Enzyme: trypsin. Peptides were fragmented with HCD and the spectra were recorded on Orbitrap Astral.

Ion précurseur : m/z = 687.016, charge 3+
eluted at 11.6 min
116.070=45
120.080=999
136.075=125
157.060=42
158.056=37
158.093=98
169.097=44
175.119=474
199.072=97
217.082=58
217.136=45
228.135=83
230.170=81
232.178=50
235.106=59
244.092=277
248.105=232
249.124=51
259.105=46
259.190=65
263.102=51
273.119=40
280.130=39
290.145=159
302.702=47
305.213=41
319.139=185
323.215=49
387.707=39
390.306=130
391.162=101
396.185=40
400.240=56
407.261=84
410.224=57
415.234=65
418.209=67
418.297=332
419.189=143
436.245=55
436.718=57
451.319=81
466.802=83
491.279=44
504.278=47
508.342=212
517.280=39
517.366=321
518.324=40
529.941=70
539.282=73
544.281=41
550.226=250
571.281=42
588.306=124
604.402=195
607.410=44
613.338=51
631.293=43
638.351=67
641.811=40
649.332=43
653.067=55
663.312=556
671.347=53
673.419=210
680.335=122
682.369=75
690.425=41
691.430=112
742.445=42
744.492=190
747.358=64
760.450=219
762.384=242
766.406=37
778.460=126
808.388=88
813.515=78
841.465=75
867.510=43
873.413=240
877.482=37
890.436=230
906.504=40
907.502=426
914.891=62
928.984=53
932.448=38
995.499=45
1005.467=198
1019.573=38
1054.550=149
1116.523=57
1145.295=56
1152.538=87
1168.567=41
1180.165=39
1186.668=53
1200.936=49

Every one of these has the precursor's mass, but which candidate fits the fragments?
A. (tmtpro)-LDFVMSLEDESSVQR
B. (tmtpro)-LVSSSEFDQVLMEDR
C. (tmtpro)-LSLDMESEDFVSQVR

Answer: B
Matches (b and y ions) = 2 for A, 15 for B and 2 for C.

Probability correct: 99%
Fragment ions: 175.119 [y1], 290.145 [y2], 419.189 [y3], 550.226 [y4], 663.312 [y5], 762.384 [y6], 890.436 [y7], 1005.467 [y8], 1152.538 [y9], 418.297 [b1], 517.366 [b2], 604.402 [b3], 691.430 [b4], 778.460 [b5], 907.502 [b6], 158.093 [y1-NH3], 273.119 [y2-NH3], 873.413 [y7-NH3], 436.718 [y7-H2O^2+], 673.419 [b4-H2O], 760.450 [b5-H2O], 390.306 [a1], 199.072 [int SE-H2O], 217.082 [int SE], 228.135 [int QV], 235.106 [int FD-CO], 244.092 [int DQ], 263.102 [int FD], 391.162 [int FDQ], 120.080 [immonium F], 305.213 [whole tag]